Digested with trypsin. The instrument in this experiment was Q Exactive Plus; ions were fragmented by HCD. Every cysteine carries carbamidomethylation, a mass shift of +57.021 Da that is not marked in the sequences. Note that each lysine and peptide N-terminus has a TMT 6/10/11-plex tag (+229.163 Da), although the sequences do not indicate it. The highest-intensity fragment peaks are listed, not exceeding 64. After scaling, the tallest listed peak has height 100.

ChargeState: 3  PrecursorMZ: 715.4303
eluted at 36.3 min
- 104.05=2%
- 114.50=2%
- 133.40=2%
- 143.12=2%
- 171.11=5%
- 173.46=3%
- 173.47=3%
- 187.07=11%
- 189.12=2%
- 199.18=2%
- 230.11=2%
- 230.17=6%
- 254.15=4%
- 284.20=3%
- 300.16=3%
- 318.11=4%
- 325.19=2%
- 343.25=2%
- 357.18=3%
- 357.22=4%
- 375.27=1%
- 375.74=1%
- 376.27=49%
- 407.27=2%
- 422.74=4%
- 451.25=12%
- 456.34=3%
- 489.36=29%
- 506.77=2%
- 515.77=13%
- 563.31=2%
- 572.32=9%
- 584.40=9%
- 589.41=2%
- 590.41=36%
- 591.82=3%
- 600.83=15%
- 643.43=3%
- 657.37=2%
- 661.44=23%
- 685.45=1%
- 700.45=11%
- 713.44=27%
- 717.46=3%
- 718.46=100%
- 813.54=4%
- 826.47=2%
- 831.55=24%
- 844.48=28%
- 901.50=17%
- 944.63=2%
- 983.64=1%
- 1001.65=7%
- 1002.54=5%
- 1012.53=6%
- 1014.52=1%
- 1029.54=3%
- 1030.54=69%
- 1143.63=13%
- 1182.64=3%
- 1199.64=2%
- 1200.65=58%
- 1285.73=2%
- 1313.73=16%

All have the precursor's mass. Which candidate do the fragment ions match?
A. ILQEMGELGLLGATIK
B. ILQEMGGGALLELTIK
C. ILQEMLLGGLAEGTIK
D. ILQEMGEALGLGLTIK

Chosen: A (ILQEMGELGLLGATIK). The counts of b and y ions that match are 18 for A, 10 for B, 8 for C and 10 for D.

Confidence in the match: very high
Fragment ions: y5 (718.46), b7 (1030.54), b9 (1200.65), y1 (376.27), y3 (590.41), y2 (489.36), b5 (844.48), b4 (713.44), y6 (831.55), y4 (661.44), b6 (901.50), b10 (1313.73), b8 (1143.63), y5-18 (700.45), internal-GE (187.07), b3 (584.40), y8 (1001.65), intact tag (230.17), b7-18 (1012.53), internal-LG (171.11), a7 (1002.54), internal-EMG (318.11), y6-18 (813.54), b2 (456.34), internal-GELG (357.18), internal-LGL (284.20), b9-18 (1182.64), y4-18 (643.43), internal-GEL (300.16), b1 (343.25), y7 (944.63), a10 (1285.73), b5-18 (826.47), internal-GAT (230.11), imm(M) (104.05), y6-18^2 (407.27), internal-LG-28 (143.12), y8-18 (983.64)